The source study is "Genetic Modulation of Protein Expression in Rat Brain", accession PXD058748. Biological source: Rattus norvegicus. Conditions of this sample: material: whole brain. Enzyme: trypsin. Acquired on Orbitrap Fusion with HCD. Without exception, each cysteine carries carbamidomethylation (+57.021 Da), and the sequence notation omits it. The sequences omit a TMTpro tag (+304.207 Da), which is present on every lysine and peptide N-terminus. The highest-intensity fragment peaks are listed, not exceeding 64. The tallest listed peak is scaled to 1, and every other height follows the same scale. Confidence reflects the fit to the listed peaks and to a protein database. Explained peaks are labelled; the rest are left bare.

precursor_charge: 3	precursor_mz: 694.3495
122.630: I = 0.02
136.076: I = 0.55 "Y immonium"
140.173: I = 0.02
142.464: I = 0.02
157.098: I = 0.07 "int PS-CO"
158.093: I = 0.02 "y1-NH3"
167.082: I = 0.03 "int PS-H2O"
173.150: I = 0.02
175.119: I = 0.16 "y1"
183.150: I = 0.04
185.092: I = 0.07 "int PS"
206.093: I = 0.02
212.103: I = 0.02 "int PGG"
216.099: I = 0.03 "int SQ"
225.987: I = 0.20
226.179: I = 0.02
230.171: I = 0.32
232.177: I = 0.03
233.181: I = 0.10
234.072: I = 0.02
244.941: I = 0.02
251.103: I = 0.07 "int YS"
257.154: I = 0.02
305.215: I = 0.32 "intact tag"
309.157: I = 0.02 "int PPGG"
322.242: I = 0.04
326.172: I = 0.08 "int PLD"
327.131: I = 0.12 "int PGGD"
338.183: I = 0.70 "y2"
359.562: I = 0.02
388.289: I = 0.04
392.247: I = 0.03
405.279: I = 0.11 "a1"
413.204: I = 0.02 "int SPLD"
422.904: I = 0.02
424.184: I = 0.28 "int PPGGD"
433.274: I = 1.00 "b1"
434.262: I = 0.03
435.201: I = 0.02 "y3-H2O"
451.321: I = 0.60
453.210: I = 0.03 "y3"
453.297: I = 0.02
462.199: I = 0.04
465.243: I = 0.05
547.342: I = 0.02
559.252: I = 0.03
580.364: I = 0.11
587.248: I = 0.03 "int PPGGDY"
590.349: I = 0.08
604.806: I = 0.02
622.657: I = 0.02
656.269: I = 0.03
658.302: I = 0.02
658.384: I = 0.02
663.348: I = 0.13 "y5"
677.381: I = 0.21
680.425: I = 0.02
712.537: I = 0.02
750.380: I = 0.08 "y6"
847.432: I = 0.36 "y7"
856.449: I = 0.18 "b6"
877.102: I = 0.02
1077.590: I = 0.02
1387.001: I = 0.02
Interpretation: QPPGGDYSQPSPLDYR (0.99)
Modified residues: only the fixed ones
Calculated monoisotopic mass: 2080.0186 Da
Mass error: +3.9 ppm
Explained intensity: 65%
Bonds covered: 8 of 15
Protein's organism: Rattus norvegicus